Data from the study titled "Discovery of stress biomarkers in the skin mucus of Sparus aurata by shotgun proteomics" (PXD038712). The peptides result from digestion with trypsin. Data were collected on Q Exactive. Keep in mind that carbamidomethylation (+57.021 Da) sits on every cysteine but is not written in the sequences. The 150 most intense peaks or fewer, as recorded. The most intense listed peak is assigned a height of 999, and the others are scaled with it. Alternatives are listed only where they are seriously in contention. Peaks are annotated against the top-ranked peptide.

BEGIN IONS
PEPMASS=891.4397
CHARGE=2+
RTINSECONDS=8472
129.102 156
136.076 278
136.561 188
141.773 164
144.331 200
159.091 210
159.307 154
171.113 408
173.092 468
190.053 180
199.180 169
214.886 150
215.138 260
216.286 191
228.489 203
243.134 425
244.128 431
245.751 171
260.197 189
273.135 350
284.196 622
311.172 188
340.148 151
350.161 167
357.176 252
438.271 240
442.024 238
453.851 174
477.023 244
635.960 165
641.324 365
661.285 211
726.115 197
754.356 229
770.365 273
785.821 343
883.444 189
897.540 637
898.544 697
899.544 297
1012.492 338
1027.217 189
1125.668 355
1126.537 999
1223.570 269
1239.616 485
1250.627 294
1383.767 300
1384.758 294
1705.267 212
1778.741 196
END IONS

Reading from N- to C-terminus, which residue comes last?
Arginine (R)

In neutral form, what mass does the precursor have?
With 1.00728 as the proton mass, (m/z − 1.00728) × 2 = 1780.865 Da.

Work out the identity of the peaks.
ion	m/z
y5	641.324
y6	770.365
y7	883.444
y9	1126.537
y10	1239.616
b2	243.134
b3	357.176
b3-NH3	340.148
a2	215.138
Imm-Y	136.076
Imm-W	159.091

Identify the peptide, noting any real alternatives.
LENWLNELETYTTR 99%

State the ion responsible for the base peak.
That's y9 at m/z 1126.537, in other words the last 9 residues (NELETYTTR), charge 1+.

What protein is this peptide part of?
small monomeric GTPase (RAB18, A0A671V167), residues 99 to 112.

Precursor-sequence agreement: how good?
Calculated m/z 891.4389 implies an error of +0.9 ppm.